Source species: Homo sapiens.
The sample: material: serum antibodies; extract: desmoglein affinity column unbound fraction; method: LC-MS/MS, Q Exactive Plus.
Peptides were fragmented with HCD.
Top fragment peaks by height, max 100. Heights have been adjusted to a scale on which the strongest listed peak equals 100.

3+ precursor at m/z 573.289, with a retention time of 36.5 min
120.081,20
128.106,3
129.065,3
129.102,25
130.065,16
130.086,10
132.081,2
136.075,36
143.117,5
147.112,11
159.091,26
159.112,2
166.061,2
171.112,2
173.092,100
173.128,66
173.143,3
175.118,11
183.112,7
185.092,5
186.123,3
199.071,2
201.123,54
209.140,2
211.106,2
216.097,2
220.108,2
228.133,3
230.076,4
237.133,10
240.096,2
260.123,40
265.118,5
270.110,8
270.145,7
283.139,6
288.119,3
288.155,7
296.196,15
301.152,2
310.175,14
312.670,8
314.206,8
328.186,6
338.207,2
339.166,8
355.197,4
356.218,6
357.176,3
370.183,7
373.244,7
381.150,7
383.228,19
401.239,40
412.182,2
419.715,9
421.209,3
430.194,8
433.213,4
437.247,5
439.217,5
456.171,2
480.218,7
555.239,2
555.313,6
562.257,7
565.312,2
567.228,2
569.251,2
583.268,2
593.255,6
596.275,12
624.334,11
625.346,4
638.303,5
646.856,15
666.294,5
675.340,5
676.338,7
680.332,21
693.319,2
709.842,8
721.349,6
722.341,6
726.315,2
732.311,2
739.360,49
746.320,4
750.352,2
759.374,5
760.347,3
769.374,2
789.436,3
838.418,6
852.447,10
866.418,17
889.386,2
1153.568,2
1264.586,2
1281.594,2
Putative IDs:
1. TVVHQDWLN[Deamidated]GKEYK | 99%
Mods: deamidation on N9; Calculated monoisotopic mass: 1716.8471 Da; Explained intensity: 48%; Cleavages seen: 11 of 13; Protein: Immunoglobulin heavy constant gamma 2 (IGHG2, P01859); Location: 186-199; Organism: Homo sapiens; Observed mass: 1716.845 Da
Peak annotations:
y(1) 147.112
y(2) 310.175
y(3) 439.217
y(5) 624.334
y(5)(2+) 312.670
y(6) 739.360
y(6)(2+) 370.183
y(7) 852.447
y(9) 1153.568
y(10) 1281.594
y(11)(2+) 709.842
y(12)(2+) 759.374
b(2) 201.123
b(4) 437.247
b(5) 565.312
b(6) 680.332
b(7) 866.418
y(1)-H2O 129.102
y(1)-NH3 130.086
y(3)-H2O 421.209
y(3)-H2O(2+) 211.106
y(6)-H2O 721.349
y(6)-NH3 722.341
y(10)-NH3 1264.586
b(2)-H2O 183.112
a(2) 173.128
a(7) 838.418
internal-GK 186.123
internal-VH-CO 209.140
internal-VH 237.133
internal-N[Deamidated]GK 301.152
internal-HQD 381.150
internal-N[Deamidated]GKE 430.194
internal-VHQD 480.218
internal-HQDW 567.228
immonium Y 136.075
immonium W 159.091